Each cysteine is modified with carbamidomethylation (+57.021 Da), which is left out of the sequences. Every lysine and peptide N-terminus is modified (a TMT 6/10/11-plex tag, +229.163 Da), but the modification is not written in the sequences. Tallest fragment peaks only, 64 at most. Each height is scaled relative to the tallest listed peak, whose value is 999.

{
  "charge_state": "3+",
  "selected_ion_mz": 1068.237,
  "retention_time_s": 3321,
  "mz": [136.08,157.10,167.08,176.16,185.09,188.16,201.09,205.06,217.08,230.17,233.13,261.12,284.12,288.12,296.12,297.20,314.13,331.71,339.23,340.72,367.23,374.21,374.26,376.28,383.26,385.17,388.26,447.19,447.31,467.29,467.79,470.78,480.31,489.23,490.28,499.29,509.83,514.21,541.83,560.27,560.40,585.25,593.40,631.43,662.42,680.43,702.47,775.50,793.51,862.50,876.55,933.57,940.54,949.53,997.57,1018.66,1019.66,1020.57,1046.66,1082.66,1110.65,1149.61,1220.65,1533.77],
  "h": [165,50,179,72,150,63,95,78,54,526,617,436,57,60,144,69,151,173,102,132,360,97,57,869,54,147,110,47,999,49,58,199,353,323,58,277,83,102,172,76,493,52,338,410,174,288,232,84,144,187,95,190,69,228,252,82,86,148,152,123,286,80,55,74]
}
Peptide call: HLLSLM[Oxidation]GIPYLDAPSEAEASCAALAK - very high, 99%
Formula: C136[13C]8H234N32[15N]2O43S2
Cleavages seen: 19 of 25
Source protein: Flap endonuclease 1 (Fen1, P39749)
Protein's organism: Mus musculus
Measured neutral mass: 3201.689 Da
Peaks accounted for: 136.08 imm(Y); 157.10 int PS-28; 167.08 int PS-18; 185.09 int PS; 201.09 int EA; 205.06 int M[Oxidation]G; 217.08 int SE; 230.17 cleaved tag; 233.13 int PY-28; 261.12 int PY; 284.12 int DAP; 288.12 int SEA; 296.12 int PSE-18; 297.20 b3(2+); 314.13 int PSE; 331.71 b4-18(2+); 339.23 a1; 340.72 b4(2+); 367.23 b1; 374.21 int IPY; 376.28 y1; 385.17 int APSE; 388.26 b5-18(2+); 447.31 y2; 470.78 b6(2+); 480.31 b2; 489.23 int PYLD; 490.28 b7-18(2+); 499.29 b7(2+); 514.21 int PSEAE; 560.27 int PYLDA; 560.40 y3; 585.25 int PSEAEA; 593.40 b3; 631.43 y4; 662.42 b4-18; 680.43 b4; 702.47 y5; 775.50 b5-18; 793.51 b5; 862.50 y6; 876.55 b6-64; 933.57 b7-64; 940.54 b6; 949.53 y7; 997.57 b7; 1020.57 y8; 1046.66 b8-64; 1082.66 a8; 1110.65 b8; 1149.61 y9; 1220.65 y10; 1533.77 y13

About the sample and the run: Derived from Mus musculus. Experimental condition: strain: C57BL/6 background; material: tibialis anterior muscle; health: mixed: healthy and Duchenne muscular dystrophy models; time: 16 weeks of age; multiplexed genotypes: wild type, mdx, mdx52 (3 mice each); fraction: IEF fraction 66. Proteolysis was carried out with trypsin. Measured on Q Exactive (HCD).